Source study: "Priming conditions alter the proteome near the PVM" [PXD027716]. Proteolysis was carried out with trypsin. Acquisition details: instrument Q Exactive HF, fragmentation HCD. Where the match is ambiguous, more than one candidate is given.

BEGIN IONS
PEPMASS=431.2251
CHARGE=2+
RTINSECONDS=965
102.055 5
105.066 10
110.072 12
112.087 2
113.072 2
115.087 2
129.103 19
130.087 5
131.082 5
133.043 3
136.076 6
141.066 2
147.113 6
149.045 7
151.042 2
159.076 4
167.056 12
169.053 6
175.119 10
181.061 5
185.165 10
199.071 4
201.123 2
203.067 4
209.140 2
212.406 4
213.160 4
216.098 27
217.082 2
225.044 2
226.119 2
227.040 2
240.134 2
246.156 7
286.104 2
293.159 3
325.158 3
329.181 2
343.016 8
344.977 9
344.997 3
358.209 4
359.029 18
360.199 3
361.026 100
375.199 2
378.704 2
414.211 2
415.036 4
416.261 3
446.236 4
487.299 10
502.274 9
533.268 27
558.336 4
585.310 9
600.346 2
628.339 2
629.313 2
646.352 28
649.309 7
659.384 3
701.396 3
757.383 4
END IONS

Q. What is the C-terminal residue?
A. R, that is, arginine.

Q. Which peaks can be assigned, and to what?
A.
m/z 175.119: y1
m/z 246.156: y2
m/z 375.199: y3
m/z 446.236: y4
m/z 533.268: y5
m/z 646.352: y6
m/z 216.098: b2
m/z 329.181: b3
m/z 628.339: y6-18
m/z 757.383: y7-17
m/z 378.704: y7-18^2
m/z 199.071: b2-17
m/z 102.055: imm E
m/z 112.087: imm R-17

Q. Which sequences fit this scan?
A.
* SQISAEAR: 99%
Likely co-fragmented peptide: SDTAAAAVR [z=2] - b2 203.067, y4 416.261, y5 487.299, y6 558.336, y7 659.384